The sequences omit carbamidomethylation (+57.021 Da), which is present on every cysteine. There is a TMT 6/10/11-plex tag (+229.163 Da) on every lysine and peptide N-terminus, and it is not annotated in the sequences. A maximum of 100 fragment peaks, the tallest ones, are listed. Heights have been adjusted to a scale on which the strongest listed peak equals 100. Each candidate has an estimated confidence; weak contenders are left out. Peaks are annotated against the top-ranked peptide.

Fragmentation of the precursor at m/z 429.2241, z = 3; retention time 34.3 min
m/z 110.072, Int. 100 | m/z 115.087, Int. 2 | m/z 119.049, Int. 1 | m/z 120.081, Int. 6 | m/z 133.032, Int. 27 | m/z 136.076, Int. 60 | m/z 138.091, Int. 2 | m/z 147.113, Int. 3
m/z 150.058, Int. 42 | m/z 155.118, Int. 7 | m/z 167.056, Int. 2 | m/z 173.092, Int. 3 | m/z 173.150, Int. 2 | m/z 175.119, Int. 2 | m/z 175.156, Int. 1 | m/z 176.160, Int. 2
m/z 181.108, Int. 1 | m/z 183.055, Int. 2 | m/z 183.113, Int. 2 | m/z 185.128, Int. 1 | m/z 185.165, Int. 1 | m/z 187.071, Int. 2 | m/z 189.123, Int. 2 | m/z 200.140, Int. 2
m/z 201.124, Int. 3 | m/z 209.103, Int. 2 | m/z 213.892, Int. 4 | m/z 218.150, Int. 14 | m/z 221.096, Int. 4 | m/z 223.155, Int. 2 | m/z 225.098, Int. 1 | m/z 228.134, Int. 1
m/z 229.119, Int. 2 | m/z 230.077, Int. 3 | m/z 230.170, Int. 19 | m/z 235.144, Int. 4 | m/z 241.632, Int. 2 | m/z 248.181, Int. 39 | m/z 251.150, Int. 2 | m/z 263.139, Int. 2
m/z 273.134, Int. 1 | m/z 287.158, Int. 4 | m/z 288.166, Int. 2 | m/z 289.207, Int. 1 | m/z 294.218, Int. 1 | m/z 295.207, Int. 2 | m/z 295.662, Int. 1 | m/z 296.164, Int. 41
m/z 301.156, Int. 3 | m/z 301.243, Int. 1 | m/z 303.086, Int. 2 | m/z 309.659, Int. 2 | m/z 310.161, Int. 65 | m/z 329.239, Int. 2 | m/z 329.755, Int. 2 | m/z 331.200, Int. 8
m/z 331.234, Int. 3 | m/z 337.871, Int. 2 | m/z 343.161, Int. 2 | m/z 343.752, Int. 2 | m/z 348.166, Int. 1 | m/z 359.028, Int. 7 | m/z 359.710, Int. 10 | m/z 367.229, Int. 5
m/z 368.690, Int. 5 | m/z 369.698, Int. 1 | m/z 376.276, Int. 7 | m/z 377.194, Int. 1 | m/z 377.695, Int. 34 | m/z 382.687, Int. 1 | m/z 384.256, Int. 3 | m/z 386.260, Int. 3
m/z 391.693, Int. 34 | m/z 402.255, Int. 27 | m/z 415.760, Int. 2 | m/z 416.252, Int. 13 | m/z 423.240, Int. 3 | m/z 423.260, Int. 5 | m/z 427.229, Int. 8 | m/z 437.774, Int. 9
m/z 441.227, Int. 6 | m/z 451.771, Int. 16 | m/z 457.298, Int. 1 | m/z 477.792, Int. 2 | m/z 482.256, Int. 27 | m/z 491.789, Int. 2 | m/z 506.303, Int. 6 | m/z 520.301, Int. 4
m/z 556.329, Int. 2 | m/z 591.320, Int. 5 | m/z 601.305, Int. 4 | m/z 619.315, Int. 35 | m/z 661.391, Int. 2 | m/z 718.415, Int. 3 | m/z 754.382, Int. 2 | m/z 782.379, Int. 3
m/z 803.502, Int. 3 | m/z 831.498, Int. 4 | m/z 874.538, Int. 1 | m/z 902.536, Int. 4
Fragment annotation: imm H (110.07), imm Y (136.08), y(1) (150.06), internal IA (185.13), y(2) (221.10), whole tag (230.17), internal YV-CO (235.14), b(2)++ (241.63), internal YV (263.14), b(3)-H2O++ (301.16), b(3)++ (310.16), b(1) (367.23), b(4)-H2O++ (382.69), b(4)++ (391.69), b(5)++ (441.23), b(2) (482.26), a(3) (591.32), b(3)-H2O (601.31), b(3) (619.32), a(4) (754.38), b(4) (782.38)
Possible sequences:
- HDHYVIAAM (prob. 0.99)
PTMs: only the fixed ones
Mass error: +1.3 ppm
Matched intensity: 51%
Bonds covered: 7 of 8
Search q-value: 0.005
From protein: GMP synthase [glutamine-hydrolyzing] (GMPS, Q8IJR9)
Protein's organism: Plasmodium falciparum

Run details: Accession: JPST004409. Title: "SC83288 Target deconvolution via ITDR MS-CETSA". Taxonomy: Plasmodium falciparum. Sample details: run type: fraction series; material: live cells; treatment: SC83288 dose series and vehicle (DMSO); thermal challenge temperature: 37 °C; TMT channels: 10-point SC83288 concentration range and DMSO; fraction: 8. Protease for the digest: trypsin. Instrument: Q Exactive (fragmentation by HCD).